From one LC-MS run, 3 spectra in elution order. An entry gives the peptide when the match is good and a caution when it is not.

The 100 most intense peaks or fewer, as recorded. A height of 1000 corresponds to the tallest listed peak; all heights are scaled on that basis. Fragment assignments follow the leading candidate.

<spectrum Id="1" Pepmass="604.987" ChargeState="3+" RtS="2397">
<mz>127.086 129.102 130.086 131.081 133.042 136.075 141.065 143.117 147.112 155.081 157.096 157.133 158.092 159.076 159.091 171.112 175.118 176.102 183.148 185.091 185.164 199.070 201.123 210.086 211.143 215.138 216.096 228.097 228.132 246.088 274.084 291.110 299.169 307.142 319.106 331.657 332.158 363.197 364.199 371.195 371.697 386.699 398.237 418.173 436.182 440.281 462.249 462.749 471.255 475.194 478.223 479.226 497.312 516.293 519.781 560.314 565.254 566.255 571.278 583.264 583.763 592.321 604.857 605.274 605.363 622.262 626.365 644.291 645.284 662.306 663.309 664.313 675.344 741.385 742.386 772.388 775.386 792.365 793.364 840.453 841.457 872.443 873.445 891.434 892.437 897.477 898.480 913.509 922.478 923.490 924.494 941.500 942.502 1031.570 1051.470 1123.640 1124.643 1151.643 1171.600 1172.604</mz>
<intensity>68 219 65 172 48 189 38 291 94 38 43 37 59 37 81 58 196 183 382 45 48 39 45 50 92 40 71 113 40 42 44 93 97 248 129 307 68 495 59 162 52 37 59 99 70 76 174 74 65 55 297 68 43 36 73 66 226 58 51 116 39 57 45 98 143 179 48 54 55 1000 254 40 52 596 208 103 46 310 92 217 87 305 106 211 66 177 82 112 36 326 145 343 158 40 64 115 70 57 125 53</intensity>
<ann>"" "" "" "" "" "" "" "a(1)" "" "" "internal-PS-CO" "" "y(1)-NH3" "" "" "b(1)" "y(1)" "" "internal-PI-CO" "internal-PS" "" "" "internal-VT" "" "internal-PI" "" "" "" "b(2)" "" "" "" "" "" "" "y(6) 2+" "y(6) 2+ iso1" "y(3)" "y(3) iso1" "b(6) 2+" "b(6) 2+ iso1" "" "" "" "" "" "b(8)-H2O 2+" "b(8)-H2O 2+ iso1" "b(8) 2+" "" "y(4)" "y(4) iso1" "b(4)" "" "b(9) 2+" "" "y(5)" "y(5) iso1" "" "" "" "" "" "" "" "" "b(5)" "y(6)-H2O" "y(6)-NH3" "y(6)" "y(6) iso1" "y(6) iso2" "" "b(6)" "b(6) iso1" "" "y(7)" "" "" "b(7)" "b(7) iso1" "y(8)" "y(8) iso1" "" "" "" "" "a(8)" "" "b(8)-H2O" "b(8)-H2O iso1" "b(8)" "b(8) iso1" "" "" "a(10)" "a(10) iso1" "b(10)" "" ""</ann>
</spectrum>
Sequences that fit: {"[Carbamidomethyl]-IGRIEDVTPIPSDSTR": "moderate"}

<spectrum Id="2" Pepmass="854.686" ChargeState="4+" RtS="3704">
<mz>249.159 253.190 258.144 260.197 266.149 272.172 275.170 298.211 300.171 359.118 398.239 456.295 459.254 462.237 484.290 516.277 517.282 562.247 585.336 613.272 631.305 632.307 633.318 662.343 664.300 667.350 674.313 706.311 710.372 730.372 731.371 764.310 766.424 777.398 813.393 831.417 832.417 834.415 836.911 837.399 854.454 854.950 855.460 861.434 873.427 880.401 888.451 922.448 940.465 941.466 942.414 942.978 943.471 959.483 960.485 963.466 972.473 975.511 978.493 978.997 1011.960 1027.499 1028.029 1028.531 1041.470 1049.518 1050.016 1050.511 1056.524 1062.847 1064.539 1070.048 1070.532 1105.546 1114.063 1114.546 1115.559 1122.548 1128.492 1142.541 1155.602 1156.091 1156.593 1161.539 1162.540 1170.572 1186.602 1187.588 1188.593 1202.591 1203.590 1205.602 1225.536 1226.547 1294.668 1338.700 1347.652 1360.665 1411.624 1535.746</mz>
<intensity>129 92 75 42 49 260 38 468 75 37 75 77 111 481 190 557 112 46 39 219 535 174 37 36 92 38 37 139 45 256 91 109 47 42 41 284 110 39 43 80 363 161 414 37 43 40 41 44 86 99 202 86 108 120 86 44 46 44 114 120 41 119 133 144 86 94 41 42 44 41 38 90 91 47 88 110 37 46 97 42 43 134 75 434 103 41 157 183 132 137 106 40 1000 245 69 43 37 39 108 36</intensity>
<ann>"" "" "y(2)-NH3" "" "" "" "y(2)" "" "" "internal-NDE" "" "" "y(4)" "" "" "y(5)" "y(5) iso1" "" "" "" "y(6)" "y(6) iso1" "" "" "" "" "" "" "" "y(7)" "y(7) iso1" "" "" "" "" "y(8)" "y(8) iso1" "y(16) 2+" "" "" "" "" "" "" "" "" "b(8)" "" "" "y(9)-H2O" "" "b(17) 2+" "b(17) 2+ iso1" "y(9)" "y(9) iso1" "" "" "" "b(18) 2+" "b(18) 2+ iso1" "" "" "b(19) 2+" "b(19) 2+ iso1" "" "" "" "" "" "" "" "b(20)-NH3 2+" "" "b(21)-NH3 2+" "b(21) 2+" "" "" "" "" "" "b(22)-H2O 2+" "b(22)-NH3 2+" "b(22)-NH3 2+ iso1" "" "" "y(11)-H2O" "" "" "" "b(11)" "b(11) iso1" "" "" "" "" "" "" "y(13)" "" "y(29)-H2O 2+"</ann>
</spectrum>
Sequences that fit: {"VINDEFGLKEGLMTTVHAVTATQQTVDGPSQK isolated at M+1": "strong"}

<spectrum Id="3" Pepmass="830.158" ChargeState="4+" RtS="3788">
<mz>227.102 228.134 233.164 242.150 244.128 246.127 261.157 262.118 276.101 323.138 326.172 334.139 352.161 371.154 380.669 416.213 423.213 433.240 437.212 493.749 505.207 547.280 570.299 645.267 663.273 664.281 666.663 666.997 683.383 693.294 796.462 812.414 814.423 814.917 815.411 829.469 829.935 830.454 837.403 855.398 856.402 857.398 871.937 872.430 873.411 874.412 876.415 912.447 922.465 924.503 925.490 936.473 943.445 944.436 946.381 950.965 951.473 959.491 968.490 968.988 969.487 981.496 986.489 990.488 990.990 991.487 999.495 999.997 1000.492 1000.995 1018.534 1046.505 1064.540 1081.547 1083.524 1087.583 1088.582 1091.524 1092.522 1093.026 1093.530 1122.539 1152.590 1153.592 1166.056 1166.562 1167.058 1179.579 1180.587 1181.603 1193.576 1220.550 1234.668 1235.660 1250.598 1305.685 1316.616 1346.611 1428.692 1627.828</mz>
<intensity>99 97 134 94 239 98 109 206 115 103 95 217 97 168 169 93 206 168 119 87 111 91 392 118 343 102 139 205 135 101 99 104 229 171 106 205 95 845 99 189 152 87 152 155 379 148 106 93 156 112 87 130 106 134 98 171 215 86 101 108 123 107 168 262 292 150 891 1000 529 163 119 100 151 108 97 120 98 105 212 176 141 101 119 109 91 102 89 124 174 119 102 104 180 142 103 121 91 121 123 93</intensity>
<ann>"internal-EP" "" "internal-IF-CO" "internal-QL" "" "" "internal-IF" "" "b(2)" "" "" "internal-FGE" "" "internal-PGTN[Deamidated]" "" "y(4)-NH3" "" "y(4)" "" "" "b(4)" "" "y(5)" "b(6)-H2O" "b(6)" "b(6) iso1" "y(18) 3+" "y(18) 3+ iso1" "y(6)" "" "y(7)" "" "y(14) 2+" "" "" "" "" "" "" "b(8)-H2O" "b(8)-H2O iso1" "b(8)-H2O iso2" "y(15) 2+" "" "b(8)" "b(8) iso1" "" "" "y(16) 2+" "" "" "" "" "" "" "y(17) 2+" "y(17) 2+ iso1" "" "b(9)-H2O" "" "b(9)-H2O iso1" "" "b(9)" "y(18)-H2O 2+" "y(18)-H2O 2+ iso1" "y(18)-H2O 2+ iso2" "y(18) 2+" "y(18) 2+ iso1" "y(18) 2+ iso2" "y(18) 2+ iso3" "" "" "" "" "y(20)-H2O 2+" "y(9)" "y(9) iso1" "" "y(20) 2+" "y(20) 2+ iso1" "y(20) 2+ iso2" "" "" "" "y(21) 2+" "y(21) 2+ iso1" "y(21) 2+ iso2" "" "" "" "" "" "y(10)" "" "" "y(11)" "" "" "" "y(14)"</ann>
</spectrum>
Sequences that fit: {"M[Oxidation]QTQTGPIIFGEPGTN[Deamidated]GQHAFYQLIHQGTK isolated at M+1": "strong"}

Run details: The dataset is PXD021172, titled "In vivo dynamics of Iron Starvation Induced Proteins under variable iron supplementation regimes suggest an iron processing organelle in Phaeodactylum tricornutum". Source species: Phaeodactylum tricornutum. The study follows the in vivo localisation of fluorescently tagged iron starvation induced proteins in the diatom Phaeodactylum tricornutum under different iron sources and iron status. A global proteomic analysis compared iron-deficient cells with iron-deficient cells exposed to the siderophore-analogue gallium-desferrichrome (Ga(III)-DFCH) to identify cellular responses to siderophores. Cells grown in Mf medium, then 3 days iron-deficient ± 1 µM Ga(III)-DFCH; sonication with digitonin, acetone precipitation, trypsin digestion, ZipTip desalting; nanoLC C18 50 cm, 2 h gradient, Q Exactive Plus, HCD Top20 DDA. Conditions of this sample: material: cells. Enzyme used for proteolysis: trypsin. Recorded on Q Exactive Plus.